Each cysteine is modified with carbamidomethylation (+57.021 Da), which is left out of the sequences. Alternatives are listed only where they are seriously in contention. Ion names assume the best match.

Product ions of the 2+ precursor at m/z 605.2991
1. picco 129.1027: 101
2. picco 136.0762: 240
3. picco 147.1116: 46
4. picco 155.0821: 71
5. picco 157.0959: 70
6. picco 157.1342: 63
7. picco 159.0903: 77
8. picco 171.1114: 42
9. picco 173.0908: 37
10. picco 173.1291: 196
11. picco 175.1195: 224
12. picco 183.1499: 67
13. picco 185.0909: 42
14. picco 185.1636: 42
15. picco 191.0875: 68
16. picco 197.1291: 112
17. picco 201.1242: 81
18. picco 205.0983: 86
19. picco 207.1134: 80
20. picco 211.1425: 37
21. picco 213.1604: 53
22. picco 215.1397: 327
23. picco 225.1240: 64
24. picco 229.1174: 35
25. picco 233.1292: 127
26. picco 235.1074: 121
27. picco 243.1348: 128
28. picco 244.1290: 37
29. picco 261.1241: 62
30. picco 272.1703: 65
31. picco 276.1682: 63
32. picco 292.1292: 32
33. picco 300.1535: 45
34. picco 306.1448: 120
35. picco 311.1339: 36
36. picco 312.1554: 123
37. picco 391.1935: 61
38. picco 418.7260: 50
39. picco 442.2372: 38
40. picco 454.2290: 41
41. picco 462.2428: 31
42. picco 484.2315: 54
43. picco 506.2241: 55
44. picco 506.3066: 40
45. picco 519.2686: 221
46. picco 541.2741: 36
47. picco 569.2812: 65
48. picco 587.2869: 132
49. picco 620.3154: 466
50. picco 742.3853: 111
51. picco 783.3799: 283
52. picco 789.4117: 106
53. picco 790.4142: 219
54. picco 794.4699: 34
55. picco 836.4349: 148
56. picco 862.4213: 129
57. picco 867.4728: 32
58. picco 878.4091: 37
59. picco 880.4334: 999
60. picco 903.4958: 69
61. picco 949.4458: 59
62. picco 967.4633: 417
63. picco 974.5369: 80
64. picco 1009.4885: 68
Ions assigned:
* 175.1195 = y1
* 276.1682 = y2
* 462.2428 = y3
* 519.2686 = y4
* 620.3154 = y5
* 783.3799 = y6
* 880.4334 = y7
* 967.4633 = y8
* 484.2315 = y8^2
* 243.1348 = b2
* 862.4213 = y7-18
* 949.4458 = y8-18
* 225.1240 = b2-18
* 312.1554 = b3-18
* 215.1397 = a2
* 157.0959 = int(SP-28)
* 173.1291 = int(LS-28)
* 185.0909 = int(SP)
* 201.1242 = int(LS)
* 233.1292 = int(PY-28)
* 261.1241 = int(PY)
* 136.0762 = imm(Y)
* 159.0903 = imm(W)
Proposed peptides:
* ELSPYTGWTR	99%
Modifications: none
Chemical formula: C55H80N14O17
Mass error: +0.9 ppm
Bond coverage: 8 of 9
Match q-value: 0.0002
Protein: DUF2264 domain-containing protein (SRIMR7_22635, A0ABY3Z3V7)
Location: 23-32
Taxon: Streptomyces rimosus
Observed mass: 1208.584 Da
Stretches of unproven order: E1-L2

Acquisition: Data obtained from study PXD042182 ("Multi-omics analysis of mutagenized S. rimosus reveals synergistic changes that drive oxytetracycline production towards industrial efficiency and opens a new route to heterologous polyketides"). Species of origin: Streptomyces rimosus subsp. rimosus. The protease here was trypsin. The spectra were recorded on Q Exactive HF. The peak lists were processed by MaxQuant, which moves fragments of known charge to their 1+ m/z.